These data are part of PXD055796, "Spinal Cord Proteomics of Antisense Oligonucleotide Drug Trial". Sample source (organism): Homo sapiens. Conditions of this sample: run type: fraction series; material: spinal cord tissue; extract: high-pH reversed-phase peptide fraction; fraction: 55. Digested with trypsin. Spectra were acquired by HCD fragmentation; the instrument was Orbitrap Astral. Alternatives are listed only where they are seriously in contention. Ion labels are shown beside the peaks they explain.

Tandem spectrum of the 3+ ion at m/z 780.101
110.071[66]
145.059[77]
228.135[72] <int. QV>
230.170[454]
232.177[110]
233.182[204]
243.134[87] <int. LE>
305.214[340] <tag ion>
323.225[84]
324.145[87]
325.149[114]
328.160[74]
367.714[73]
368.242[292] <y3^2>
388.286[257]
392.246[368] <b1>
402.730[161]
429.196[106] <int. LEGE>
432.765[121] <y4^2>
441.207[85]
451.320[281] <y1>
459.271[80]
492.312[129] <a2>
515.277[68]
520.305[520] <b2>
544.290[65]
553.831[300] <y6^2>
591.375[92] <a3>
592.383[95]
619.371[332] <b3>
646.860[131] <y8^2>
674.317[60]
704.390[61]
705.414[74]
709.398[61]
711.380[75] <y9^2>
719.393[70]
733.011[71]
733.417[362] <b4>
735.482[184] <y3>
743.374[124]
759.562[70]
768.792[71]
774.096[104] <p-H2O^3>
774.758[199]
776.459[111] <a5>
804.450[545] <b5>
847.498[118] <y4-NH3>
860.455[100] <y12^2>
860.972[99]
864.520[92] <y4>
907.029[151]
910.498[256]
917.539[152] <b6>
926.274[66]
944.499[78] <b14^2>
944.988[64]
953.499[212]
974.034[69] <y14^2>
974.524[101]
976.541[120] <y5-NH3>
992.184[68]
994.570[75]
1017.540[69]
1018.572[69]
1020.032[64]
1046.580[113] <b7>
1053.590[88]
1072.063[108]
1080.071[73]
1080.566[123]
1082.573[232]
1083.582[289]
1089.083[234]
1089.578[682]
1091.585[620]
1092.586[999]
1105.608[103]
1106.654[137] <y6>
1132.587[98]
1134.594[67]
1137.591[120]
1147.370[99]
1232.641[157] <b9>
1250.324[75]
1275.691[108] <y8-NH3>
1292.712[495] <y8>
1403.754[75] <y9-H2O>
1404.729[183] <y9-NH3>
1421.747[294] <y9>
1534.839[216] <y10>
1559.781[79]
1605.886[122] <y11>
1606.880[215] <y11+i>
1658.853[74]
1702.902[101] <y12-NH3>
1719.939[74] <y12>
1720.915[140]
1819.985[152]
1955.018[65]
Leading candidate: [+304.2071]-SQVNALEGELEEQRK[+304.2071] (0.99)
Bond coverage: 11 of 14
Organism: Homo sapiens
Neutral mass: 2337.281 Da
Residues the ladder does not order: G8-E9, L10-E11, Q13-R14